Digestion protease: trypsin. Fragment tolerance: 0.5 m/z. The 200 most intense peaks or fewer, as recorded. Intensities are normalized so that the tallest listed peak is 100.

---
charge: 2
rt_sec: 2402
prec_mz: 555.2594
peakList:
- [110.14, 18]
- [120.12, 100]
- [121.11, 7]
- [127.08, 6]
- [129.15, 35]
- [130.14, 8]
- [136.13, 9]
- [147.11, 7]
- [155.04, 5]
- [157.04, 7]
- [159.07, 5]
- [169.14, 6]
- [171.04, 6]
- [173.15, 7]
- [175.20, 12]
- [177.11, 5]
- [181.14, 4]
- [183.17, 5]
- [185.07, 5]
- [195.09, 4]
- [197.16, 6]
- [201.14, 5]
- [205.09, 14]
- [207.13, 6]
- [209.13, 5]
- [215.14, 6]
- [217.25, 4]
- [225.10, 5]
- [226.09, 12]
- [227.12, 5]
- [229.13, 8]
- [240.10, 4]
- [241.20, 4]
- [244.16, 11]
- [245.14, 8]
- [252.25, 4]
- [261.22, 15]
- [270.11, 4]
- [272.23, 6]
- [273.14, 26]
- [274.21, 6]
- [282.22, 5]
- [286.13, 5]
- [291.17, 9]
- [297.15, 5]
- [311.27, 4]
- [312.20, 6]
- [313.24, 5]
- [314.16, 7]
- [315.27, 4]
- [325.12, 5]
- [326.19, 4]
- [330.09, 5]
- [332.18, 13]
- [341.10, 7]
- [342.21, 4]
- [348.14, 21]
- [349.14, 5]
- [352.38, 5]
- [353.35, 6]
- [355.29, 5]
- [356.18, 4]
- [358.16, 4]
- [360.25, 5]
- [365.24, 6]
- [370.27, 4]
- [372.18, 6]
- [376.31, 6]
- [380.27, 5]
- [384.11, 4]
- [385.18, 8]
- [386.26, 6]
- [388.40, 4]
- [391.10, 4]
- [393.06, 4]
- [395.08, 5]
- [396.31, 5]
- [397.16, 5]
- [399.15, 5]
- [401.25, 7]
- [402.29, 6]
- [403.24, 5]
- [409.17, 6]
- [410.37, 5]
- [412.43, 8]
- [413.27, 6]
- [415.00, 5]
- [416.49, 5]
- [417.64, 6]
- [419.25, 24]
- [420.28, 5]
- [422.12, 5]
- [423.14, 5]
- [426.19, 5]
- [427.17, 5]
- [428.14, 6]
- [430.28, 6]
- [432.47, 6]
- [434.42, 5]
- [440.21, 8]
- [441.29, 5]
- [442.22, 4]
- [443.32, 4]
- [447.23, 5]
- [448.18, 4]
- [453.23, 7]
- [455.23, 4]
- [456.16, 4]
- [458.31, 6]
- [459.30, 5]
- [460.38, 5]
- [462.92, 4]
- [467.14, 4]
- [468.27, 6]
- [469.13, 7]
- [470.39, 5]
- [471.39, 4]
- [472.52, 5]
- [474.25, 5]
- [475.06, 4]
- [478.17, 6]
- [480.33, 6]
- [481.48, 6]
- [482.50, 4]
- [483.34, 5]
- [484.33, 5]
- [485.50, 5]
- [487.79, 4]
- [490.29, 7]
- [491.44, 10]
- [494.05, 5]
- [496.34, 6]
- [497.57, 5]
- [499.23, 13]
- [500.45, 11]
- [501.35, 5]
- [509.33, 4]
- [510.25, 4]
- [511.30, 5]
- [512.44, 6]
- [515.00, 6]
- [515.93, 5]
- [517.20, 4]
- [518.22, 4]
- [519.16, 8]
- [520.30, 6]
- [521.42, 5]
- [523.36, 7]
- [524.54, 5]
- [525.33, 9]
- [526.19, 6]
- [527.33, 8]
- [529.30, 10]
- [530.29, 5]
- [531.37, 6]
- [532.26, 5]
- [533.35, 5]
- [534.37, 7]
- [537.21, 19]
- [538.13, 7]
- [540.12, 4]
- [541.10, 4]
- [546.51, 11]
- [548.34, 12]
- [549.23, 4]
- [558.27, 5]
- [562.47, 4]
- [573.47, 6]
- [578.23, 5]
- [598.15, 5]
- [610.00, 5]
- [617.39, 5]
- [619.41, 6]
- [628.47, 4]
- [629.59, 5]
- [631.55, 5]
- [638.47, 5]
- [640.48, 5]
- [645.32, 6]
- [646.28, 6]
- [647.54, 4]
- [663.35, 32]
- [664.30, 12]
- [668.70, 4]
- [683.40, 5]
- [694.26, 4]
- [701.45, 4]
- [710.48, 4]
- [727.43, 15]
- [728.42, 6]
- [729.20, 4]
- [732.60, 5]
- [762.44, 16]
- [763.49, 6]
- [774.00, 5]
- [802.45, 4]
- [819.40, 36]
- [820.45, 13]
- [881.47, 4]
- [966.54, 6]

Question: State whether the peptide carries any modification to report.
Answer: No, there is none to report.

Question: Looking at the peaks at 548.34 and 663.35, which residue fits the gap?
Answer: Delta = 115.01; match: aspartate (D) (residue mass 115.03).

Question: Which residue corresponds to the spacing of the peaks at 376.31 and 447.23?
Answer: A residue mass of 71.04, that of alanine (A), matches the observed gap of 70.92.

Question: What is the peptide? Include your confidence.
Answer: LDFADESANK
ID confidence: 99%
Next best: nothing close

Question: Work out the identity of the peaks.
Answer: 120.12 immonium F, 129.15 y1-H2O, 663.35 y6, 419.25 y4, 348.14 a3, 261.22 y2, 332.18 y3 or y6 2+, 548.34 y5, 664.30 y6 M+1, 546.51 parent-H2O 2+, 244.16 y2-NH3, 229.13 b2, 147.11 y1, 376.31 b3, 201.14 a2, 447.23 b4, 420.28 y4 M+1, 549.23 y5 M+1, 881.47 y8

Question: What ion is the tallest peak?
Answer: That's immonium F at m/z 120.12, in other words the immonium ion of phenylalanine.

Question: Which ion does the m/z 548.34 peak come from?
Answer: That peak, m/z 548.34, is y5: the last 5 residues (ESANK), charge 1+.

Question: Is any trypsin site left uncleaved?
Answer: No, none.

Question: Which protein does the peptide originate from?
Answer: Zinc finger homeobox protein 3 (Zfhx3, Q61329), residues 589 to 598.